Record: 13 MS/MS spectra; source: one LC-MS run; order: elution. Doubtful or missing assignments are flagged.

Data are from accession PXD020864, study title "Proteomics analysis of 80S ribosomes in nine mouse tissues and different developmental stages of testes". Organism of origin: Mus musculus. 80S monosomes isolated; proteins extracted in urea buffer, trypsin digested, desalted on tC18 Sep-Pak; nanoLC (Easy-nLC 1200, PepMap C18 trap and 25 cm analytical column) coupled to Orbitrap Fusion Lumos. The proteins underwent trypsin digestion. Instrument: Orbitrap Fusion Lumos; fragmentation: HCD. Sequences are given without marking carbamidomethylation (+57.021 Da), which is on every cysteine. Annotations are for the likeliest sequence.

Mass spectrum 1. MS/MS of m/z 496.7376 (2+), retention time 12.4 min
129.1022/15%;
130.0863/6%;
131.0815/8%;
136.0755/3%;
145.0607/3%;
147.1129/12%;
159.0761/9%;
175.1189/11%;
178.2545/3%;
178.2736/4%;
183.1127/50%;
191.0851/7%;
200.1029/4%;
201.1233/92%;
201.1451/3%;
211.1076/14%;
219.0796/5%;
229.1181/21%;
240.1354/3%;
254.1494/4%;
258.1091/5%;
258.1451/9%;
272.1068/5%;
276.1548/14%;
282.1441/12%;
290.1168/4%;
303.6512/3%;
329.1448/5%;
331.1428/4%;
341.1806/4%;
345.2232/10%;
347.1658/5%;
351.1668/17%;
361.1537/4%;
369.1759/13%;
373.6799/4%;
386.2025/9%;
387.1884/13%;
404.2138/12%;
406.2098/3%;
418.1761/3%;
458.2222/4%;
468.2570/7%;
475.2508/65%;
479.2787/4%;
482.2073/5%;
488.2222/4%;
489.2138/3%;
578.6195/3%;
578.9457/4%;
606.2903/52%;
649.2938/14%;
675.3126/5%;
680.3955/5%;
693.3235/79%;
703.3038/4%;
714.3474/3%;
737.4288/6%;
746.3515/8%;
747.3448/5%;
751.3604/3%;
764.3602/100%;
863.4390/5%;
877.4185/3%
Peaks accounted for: 147.11 -> y1 +K, 276.15 -> y2 +E, 404.21 -> y3 +Q, 475.25 -> y4 +A, 606.29 -> y5 +M, 303.65 -> y5^2+, 693.32 -> y6 +S, 347.17 -> y6^2+, 764.36 -> y7 +A, 229.12 -> b2 +EV, 387.19 -> b4 +AS, 129.10 -> y1-18, 130.09 -> y1-17, 258.15 -> y2-18, 386.20 -> y3-18, 458.22 -> y4-17, 675.31 -> y6-18, 746.35 -> y7-18, 373.68 -> y7-18^2+, 211.11 -> b2-18, 282.14 -> b3-18, 369.18 -> b4-18, 201.12 -> a2, 488.22 -> prec-17^2+, 131.08 -> internal-AS-28, 159.08 -> internal-AS, 191.09 -> internal-SM-28, 200.10 -> internal-AQ, 219.08 -> internal-SM, 258.11 -> internal-QE, 272.11 -> internal-ASM-18, 290.12 -> internal-ASM, 329.14 -> internal-AQE, 331.14 -> internal-MAQ, 361.15 -> internal-ASMA, 418.18 -> internal-SMAQ
Call: EVASMAQEK
Probability: 99%
Runners-up: none found
Mods: none | Molecular formula: C40H69N11O16S | Precursor neutral mass: 991.461 Da

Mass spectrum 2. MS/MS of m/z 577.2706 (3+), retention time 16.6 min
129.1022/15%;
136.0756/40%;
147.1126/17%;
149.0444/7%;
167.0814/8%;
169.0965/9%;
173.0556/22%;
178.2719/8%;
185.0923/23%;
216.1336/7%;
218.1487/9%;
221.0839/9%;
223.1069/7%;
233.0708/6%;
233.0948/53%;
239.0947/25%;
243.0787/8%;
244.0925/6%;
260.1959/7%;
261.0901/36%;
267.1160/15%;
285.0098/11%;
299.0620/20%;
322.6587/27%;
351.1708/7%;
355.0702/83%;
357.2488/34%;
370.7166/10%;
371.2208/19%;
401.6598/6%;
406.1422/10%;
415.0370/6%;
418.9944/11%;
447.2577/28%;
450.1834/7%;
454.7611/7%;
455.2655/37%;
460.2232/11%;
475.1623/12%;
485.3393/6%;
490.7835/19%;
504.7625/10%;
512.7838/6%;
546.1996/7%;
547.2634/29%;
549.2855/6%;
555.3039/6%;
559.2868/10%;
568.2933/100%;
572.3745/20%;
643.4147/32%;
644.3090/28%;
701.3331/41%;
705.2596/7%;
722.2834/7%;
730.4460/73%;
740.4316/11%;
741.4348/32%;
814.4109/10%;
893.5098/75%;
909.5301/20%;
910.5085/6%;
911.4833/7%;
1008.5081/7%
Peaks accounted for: 460.22 -> y5, 547.26 -> y6 +S, 644.31 -> y7 +P, 322.66 -> y7^2+, 701.33 -> y8 +G, 351.17 -> y8^2+, 814.41 -> y9 +L, 911.48 -> y10 +P, 1008.51 -> y11 +P, 504.76 -> y11^2+, 722.28 -> b7, 705.26 -> b7-17, 401.66 -> b8-17^2+, 450.18 -> b9-17^2+
Call: NGPDNHSPPLGPSGGNGR
Probability: 90%
Runners-up: none found
Mods: none | Molecular formula: C70H108N26O26 | Precursor neutral mass: 1728.790 Da

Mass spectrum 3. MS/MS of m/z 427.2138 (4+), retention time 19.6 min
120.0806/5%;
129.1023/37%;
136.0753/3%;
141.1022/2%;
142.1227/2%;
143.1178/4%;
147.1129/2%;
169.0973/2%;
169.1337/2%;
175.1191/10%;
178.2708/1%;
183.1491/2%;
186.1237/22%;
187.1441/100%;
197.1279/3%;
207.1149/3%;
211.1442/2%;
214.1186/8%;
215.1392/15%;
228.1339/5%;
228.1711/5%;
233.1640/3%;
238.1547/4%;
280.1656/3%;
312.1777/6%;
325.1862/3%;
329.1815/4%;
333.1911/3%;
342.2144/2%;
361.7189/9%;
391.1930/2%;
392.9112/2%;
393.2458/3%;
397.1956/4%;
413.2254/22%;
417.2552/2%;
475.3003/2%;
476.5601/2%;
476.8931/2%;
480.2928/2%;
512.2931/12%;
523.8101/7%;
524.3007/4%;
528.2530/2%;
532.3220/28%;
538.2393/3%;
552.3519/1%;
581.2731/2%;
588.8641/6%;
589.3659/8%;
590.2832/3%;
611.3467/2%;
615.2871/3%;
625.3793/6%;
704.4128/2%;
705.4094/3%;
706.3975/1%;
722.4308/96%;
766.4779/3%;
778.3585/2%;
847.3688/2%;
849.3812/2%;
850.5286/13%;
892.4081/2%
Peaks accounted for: 175.12 -> y1 +R, 391.19 -> y3 +SE, 528.25 -> y4 +H, 615.29 -> y5 +S, 778.36 -> y6 +Y, 849.38 -> y7 +A, 538.24 -> y9^2+ +PE, 581.27 -> b10-17^2+, 233.16 -> a2, 120.08 -> immonium F, 136.08 -> immonium Y
Call: LFQKNPEAYSHSER
Probability: 90%
Runners-up: none found
Mods: none | Molecular formula: C75H112N22O24 | Precursor neutral mass: 1704.826 Da
Looks chimeric with: TLNVKPLVTHR/3 at m/z 426.59, with 215.14 -> b2, 312.18 -> y2, 329.18 -> b3, 413.23 -> y3, 512.29 -> y4, 625.38 -> y5, 722.43 -> y6, 766.48 -> b7, 850.53 -> y7

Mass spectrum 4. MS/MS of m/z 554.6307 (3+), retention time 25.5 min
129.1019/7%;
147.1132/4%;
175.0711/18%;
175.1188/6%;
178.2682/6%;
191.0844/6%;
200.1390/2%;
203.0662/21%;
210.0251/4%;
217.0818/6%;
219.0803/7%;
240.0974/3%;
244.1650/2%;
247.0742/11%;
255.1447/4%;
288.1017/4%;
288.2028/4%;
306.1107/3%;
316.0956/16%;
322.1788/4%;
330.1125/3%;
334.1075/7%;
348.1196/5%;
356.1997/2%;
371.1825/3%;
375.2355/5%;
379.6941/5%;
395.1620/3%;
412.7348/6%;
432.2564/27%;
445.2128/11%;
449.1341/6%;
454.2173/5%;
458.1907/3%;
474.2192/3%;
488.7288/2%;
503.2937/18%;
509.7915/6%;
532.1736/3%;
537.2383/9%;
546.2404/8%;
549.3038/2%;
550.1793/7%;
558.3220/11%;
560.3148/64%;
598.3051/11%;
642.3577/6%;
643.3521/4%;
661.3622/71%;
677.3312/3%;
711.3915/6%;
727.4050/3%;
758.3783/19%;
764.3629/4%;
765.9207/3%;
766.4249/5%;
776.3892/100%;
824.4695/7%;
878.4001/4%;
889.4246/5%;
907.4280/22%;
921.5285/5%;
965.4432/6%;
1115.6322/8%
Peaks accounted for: 175.12 -> y1 +R, 598.31 -> y5, 711.39 -> y6 +L, 356.20 -> y6^2+, 824.47 -> y7 +L, 412.73 -> y7^2+, 921.53 -> y8 +P, 509.79 -> y9^2+ +P, 1115.63 -> y10 +P, 558.32 -> y10^2+, 765.92 -> y14^2+, 219.08 -> b2 +MS, 348.12 -> b3 +E, 371.18 -> b7^2+, 549.30 -> y10-18^2+, 330.11 -> b3-18, 191.08 -> a2, 766.42 -> y14^2+ iso1
Call: MSEAKPPPLLGQHTR
Probability: 90%
Runners-up: none found
Mods: none | Molecular formula: C72H120N22O21S | Precursor neutral mass: 1660.870 Da

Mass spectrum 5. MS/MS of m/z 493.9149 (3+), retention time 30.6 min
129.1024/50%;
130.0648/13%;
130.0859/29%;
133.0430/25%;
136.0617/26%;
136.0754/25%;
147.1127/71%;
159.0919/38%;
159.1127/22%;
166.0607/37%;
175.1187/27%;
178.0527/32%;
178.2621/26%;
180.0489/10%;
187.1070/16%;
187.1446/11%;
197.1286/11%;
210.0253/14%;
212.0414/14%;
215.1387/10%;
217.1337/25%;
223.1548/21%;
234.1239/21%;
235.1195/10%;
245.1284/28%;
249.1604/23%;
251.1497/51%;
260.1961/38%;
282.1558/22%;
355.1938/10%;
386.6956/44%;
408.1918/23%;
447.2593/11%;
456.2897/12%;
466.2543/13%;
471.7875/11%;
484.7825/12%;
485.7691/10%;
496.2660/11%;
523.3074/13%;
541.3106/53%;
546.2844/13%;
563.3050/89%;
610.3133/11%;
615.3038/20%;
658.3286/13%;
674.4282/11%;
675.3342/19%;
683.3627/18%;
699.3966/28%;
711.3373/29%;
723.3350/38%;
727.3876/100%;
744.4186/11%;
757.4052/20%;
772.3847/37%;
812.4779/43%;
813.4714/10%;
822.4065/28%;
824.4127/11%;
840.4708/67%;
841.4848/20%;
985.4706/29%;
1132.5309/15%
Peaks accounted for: 175.12 -> y1 +R, 466.25 -> y4 +GPH, 563.31 -> y5 +P, 282.16 -> y5^2+, 723.34 -> y6 +C, 822.41 -> y7 +V, 985.47 -> y8 +Y, 1132.53 -> y9 +F, 615.30 -> y10^2+ +P, 251.15 -> b2 +IH, 658.33 -> b5 +PFY, 757.41 -> b6 +V, 546.28 -> y5-17, 223.15 -> a2, 408.19 -> internal-PFY, 133.04 -> immonium C(cam), 136.08 -> immonium Y
Call: IHPFYVCPGPHR
Probability: 99%
Runners-up: none found
Mods: only the fixed ones | Molecular formula: C69H98N20O15S | Precursor neutral mass: 1478.723 Da

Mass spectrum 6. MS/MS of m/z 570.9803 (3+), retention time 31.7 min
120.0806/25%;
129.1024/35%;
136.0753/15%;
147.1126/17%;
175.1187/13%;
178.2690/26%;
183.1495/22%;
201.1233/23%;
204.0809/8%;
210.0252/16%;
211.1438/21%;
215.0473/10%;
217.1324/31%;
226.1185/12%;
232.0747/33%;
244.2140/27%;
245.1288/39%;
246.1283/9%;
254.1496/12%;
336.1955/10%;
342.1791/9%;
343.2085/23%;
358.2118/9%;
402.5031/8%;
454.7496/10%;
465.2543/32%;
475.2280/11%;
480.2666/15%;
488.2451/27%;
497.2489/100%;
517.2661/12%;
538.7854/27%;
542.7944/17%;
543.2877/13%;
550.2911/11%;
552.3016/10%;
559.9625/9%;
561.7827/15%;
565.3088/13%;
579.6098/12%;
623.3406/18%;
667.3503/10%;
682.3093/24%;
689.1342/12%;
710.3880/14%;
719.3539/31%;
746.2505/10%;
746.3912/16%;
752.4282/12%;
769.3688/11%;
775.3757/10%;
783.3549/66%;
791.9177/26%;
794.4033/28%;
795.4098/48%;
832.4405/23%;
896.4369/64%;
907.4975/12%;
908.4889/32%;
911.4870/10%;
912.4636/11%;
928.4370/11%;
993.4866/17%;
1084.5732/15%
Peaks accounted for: 175.12 -> y1 +R, 475.23 -> y4 +NAD, 1084.57 -> y10, 542.79 -> y10^2+, 710.39 -> y13^2+ +VVH, 791.92 -> y14^2+ +Y, 565.31 -> prec-17^3+, 136.08 -> immonium Y
Call: KYVVHPQISALNADR
Probability: 90%
Runners-up: none found
Mods: none | Molecular formula: C76H123N23O22 | Precursor neutral mass: 1709.919 Da

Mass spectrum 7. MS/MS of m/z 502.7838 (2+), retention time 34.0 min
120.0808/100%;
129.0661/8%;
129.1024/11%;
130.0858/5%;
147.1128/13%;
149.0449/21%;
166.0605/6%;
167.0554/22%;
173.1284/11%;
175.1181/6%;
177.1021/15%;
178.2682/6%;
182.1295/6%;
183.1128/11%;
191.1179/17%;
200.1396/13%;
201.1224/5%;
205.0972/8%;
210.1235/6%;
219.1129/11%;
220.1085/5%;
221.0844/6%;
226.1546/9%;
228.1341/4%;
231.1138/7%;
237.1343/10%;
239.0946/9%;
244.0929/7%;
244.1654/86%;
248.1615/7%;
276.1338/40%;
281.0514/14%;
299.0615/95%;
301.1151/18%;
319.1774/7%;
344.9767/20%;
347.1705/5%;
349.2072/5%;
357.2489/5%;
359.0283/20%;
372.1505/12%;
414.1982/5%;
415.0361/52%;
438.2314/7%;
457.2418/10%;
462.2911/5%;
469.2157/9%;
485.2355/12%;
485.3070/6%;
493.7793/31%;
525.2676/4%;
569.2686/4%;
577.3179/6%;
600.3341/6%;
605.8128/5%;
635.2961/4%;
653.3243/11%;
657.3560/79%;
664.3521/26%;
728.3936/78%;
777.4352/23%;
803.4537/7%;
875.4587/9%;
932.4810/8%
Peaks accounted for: 147.11 -> y1 +K, 248.16 -> y2 +T, 349.21 -> y3 +T, 462.29 -> y4 +L, 577.32 -> y5 +D, 664.35 -> y6 +S, 777.44 -> y7 +L, 228.13 -> b2 +QV, 129.10 -> y1-18, 130.09 -> y1-17, 210.12 -> b2-18, 525.27 -> b5-18, 200.14 -> a2, 493.78 -> prec-18^2+
Call: QVLSDLTTK
Probability: 90%
Runners-up: none found
Mods: none | Molecular formula: C43H77N11O16 | Precursor neutral mass: 1003.553 Da
Looks chimeric with: AGFAGDQIPK/2 at m/z 502.26, with 129.07 -> b2, 244.17 -> y2, 276.13 -> b3, 347.17 -> b4, 357.25 -> y3, 485.31 -> y4, 600.33 -> y5, 657.36 -> y6, 728.39 -> y7, 875.46 -> y8, 932.48 -> y9

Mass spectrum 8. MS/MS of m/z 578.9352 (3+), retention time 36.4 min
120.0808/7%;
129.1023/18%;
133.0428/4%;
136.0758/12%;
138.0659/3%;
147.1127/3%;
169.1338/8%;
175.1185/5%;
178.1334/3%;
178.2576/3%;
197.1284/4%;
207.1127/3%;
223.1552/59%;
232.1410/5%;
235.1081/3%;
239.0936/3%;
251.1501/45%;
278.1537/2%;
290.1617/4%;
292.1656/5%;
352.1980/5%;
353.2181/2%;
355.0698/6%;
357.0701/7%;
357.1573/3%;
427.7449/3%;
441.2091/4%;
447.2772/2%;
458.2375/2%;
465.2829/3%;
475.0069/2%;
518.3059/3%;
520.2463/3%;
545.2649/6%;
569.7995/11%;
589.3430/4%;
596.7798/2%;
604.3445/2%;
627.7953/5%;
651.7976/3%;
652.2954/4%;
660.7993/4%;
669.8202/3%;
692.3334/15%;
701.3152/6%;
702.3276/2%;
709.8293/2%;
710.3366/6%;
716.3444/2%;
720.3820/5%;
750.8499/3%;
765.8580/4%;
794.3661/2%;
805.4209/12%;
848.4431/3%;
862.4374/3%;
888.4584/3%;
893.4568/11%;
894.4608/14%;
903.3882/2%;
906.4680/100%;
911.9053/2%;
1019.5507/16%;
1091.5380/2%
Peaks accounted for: 175.12 -> y1 +R, 518.31 -> y4 +SQK, 589.34 -> y5 +A, 720.38 -> y6 +M, 848.44 -> y7 +Q, 1091.54 -> y9 +NE, 627.80 -> y10^2+ +Y, 701.32 -> y11^2+ +M(+15.99), 750.85 -> y12^2+ +V, 794.37 -> y13^2+ +S, 235.11 -> b2 +FS, 207.11 -> a2, 120.08 -> immonium F, 136.08 -> immonium Y
Call: FSVM(+15.99)YNEQMASQKR
Probability: 90%
Runners-up: none found
Mods: oxidation on M4 | Molecular formula: C73H115N21O24S2 | Precursor neutral mass: 1733.784 Da

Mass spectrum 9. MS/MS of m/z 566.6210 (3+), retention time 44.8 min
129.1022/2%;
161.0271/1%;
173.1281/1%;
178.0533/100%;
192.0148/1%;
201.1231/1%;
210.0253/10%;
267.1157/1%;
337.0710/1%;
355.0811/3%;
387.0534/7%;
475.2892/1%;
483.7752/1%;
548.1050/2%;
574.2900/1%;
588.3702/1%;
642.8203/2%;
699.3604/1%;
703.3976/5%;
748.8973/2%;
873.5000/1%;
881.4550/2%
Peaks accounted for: nothing assigned
Call: QMQLFHLSVSSQHR
Probability: 60%
Runners-up: none of these [40%]
Precursor neutral mass: 1696.841 Da

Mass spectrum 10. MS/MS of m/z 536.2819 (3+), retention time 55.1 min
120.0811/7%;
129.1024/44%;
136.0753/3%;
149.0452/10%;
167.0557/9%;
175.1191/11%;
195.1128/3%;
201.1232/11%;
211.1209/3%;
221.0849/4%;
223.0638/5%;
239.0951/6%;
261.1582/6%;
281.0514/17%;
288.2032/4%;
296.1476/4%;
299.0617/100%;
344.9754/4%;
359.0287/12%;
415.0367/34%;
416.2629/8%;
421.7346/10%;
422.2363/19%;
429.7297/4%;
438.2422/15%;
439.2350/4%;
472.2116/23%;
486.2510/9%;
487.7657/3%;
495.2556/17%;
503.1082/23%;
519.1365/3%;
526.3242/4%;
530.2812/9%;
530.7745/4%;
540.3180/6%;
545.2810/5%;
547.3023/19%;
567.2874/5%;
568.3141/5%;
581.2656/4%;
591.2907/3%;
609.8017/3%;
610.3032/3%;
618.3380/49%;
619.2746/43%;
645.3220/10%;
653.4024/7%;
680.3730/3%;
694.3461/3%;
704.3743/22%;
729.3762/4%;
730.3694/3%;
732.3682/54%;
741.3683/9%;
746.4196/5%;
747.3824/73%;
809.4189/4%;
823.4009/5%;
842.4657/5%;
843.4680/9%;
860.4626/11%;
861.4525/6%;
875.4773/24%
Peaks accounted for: 175.12 -> y1 +R, 288.20 -> y2 +I, 416.26 -> y3 +Q, 547.30 -> y4 +M, 618.34 -> y5 +A, 747.38 -> y6 +E, 875.48 -> y7 +K, 438.24 -> y7^2+, 568.31 -> y9^2+ +FI, 472.21 -> b4, 732.37 -> b6 +FI, 860.46 -> b7 +K, 495.26 -> b8^2+ +E, 530.77 -> b9^2+ +A, 729.38 -> y6-18, 429.73 -> y7-17^2+, 211.12 -> b2-17, 486.25 -> b8-18^2+, 704.37 -> a6, 530.28 -> prec-18^3+, 261.16 -> internal-FI, 120.08 -> immonium F
Call: AREDFIKEAMQIR
Probability: 99%
Runners-up: none found
Mods: none | Molecular formula: C69H115N21O21S | Precursor neutral mass: 1605.824 Da

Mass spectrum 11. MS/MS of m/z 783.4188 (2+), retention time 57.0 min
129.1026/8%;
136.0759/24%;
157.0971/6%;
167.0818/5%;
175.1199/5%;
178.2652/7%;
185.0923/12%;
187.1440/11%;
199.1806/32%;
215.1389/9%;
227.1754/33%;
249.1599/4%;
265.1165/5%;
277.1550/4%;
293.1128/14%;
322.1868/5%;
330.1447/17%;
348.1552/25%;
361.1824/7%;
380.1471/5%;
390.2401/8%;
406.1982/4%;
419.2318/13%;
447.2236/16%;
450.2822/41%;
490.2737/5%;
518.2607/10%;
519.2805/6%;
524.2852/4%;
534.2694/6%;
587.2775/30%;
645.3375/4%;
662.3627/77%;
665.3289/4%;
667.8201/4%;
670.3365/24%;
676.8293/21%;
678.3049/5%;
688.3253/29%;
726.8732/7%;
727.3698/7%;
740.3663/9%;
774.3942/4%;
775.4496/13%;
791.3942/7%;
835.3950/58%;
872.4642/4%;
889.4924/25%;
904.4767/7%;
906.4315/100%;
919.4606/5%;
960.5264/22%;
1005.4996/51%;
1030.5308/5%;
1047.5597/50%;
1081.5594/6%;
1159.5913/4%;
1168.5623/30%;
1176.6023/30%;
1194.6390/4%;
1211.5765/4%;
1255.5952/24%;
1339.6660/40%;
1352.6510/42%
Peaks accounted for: 450.28 -> y3 +FRK, 662.36 -> y5 +PD, 775.45 -> y6 +I, 889.49 -> y7 +N, 960.53 -> y8 +A, 1047.56 -> y9 +S, 524.29 -> y9^2+, 1176.60 -> y10 +E, 1339.67 -> y11 +Y, 670.34 -> y11^2+, 726.87 -> y12^2+ +L, 227.18 -> b2 +LL, 390.24 -> b3 +Y, 519.28 -> b4 +E, 791.39 -> b7 +SAN, 904.48 -> b8 +I, 129.10 -> y1-18, 645.34 -> y5-17, 872.46 -> y7-17, 1030.53 -> y9-17, 199.18 -> a2, 249.16 -> internal-LY-28, 265.12 -> internal-YE-28, 277.16 -> internal-LY, 293.11 -> internal-YE, 380.15 -> internal-YES, 406.20 -> internal-LYE, 136.08 -> immonium Y, 727.37 -> y12^2+ iso1
Call: LLYESANIPDFRK
Probability: 99%
Runners-up: none found
Mods: none | Molecular formula: C72H112N18O21 | Precursor neutral mass: 1564.823 Da
Looks chimeric with: ITPSYVAFTPEGER/2 at m/z 783.89, with 175.12 -> y1, 215.14 -> b2, 361.18 -> y3, 587.28 -> y5, 688.33 -> y6, 835.40 -> y7, 906.43 -> y8, 1005.50 -> y9, 1168.56 -> y10, 1255.60 -> y11, 1352.65 -> y12

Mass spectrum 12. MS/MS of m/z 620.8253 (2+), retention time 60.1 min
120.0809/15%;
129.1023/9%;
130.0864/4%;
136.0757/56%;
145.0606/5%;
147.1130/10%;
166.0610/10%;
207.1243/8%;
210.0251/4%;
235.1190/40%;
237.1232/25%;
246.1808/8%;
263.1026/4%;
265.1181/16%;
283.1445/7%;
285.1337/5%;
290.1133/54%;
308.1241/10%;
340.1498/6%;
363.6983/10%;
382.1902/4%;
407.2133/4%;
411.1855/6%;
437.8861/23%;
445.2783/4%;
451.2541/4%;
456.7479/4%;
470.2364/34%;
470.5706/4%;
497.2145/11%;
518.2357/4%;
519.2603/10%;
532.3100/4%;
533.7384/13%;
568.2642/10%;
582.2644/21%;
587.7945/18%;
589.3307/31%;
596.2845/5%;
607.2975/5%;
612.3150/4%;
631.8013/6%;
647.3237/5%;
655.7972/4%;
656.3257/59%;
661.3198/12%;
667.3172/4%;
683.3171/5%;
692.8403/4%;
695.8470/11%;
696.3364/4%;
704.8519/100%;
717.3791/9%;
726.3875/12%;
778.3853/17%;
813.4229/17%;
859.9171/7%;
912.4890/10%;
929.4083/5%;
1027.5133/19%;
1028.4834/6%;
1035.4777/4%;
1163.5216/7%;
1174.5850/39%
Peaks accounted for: 717.38 -> y5, 451.25 -> y7^2+ +AL, 340.15 -> b3 +(-17.03)-QLD, 411.19 -> b4 +A, 813.42 -> y6-17, 612.32 -> prec-17^2+
Call: (-17.03)-QLDALNKNWR
Probability: 90%
Runners-up: none found
Mods: cyclisation to pyroglutamate on the N-terminus | Molecular formula: C55H85N17O16 | Precursor neutral mass: 1239.636 Da

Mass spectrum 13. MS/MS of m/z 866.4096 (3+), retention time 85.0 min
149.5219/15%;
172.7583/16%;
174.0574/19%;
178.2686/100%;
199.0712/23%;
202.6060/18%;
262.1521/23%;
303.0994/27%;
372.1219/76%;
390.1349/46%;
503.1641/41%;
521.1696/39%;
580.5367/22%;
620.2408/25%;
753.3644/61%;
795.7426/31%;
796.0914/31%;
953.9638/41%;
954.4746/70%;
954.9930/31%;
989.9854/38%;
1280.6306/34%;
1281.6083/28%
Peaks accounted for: 262.15 -> y2 +SR, 753.36 -> y7, 1280.63 -> y12, 953.96 -> y18^2+, 174.06 -> b1 +(+42.01)-M, 303.10 -> b2 +E, 390.13 -> b3 +S, 521.17 -> b4 +M, 620.24 -> b5 +V, 372.12 -> b3-18, 503.16 -> b4-18
Call: (+42.01)-MESMVAPGEVLMSQAIQPAHADSR
Probability: 90%
Runners-up: none found
Mods: acetylation on the N-terminus | Molecular formula: C108H177N31O37S3 | Precursor neutral mass: 2596.207 Da